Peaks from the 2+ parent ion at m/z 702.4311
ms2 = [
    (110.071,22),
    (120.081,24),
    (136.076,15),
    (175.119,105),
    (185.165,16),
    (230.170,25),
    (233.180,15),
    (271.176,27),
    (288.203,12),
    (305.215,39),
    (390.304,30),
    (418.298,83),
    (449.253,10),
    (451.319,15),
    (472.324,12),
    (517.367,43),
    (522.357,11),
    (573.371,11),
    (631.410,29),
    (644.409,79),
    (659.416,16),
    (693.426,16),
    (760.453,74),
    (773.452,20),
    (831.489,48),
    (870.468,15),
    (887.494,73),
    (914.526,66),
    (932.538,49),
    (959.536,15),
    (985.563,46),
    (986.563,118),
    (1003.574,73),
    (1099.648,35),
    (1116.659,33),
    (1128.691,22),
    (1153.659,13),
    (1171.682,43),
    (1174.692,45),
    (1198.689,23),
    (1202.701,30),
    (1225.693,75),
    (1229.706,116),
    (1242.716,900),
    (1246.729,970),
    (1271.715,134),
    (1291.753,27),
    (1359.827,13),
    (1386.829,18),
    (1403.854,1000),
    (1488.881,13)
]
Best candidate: (tmtpro)-LVNEATAIIR, probability 0.99
Modified residues: a TMTpro tag on the N-terminus | Theoretical neutral mass: 1402.8469 Da | Precursor mass error: +0.6 ppm | Matched intensity: 44% | Bond coverage: 9 of 9 | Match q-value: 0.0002
Labelled peaks: 175.119: y1; 271.176: y2-NH3; 288.203: y2; 305.215: whole tag; 390.304: a1; 418.298: b1; 472.324: y4; 517.367: b2; 573.371: y5; 631.410: b3; 644.409: y6; 693.426: p-H2O 2+; 760.453: b4; 773.452: y7; 831.489: b5; 870.468: y8-NH3; 887.494: y8; 914.526: b6-H2O; 932.538: b6; 985.563: b7-H2O; 986.563: y9; 1003.574: b7; 1116.659: b8; 1403.854: p

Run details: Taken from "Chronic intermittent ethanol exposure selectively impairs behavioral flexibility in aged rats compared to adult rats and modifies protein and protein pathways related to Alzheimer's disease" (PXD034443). Sample origin: Rattus norvegicus. Experimental condition: material: hippocampus; time: aged (70 weeks old at start); tmt mix: ethanol gavage and water gavage rats; fraction: 6. The protease here was trypsin. Measurements were performed with Q Exactive HF as the instrument.